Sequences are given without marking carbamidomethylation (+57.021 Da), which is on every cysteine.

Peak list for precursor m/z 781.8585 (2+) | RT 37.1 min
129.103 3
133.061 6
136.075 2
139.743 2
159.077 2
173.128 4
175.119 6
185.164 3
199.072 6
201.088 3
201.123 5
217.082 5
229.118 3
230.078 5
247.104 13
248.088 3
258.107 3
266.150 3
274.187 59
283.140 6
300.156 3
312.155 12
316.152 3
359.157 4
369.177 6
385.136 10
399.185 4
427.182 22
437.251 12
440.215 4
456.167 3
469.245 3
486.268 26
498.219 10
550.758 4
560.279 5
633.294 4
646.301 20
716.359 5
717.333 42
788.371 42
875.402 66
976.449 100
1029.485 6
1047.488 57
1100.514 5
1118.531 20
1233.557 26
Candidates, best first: {"ESIDAATSAACPDVR": "very high"}
Molecular formula: C62H103N19O26S
Precursor mass error: -1.1 ppm
Cleavages seen: 12 of 14
Measured neutral mass: 1561.702 Da
Fragment matches: 976.45 y9 | 875.40 y8 | 274.19 y2 | 1047.49 y10 | 717.33 y6 | 788.37 y7 | 1233.56 y12 | 486.27 y4 | 427.18 b4-H2O | 646.30 y5 | 1118.53 y11 | 312.16 b3-H2O | 498.22 b5-H2O | 1029.49 y10-H2O | 199.07 b2-H2O | 175.12 y1 | 1100.51 y11-H2O | 217.08 b2 | 201.12 int. SI | 173.13 int. SI-CO | 550.76 y11-H2O++ | 359.16 int. DAAT | 469.25 y4-NH3 | 300.16 int. IDA | 316.15 int. SID | 229.12 int. ID | 258.11 int. DAA | 159.08 int. SA

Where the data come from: The protease used was trypsin. Recorded with HCD fragmentation (instrument: Q Exactive).